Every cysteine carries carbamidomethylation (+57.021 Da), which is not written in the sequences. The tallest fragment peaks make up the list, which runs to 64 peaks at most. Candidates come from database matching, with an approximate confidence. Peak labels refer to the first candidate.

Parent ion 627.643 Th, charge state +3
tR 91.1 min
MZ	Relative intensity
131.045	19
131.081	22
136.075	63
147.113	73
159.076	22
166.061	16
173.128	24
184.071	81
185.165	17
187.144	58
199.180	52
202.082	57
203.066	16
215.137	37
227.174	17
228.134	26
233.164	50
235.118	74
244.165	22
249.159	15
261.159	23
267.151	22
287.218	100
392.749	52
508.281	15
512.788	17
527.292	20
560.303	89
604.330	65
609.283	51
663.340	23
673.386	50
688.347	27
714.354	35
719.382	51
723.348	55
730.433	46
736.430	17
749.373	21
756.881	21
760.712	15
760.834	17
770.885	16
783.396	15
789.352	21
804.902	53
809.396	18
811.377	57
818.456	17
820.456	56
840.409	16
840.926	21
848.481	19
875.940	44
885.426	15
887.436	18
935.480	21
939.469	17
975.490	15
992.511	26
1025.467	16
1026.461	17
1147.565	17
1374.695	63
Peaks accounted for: 147.113: y1 | 560.303: y5 | 673.386: y6 | 820.456: y7 | 935.480: y8 | 992.511: y9 | 1374.695: y13 | 804.902: y15²⁺ | 875.940: y17²⁺ | 131.045: b1 | 202.082: b2 | 184.071: b2-H2O
Putative peptide: [Carbamyl]-SAAPHPGDIGDFINEGLK
How sure: very high
Molecular formula: C82H125N23O28
From protein: Cadherin-2 (CDH2, P19022)
Taxon: Homo sapiens
Order not fixed by the main ion series: P4-H5, P6-I9, N14-L17

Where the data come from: Sample species: Homo sapiens. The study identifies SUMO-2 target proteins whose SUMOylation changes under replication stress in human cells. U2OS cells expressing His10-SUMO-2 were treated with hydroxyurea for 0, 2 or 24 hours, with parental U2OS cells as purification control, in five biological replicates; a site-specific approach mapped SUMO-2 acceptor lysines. Sample details: strain: U2OS; treatment: untreated; time: 0 h; extract: His10-SUMO-2 conjugate purification (denaturing). Digestion of the proteins employed trypsin. Ions fragmented via HCD.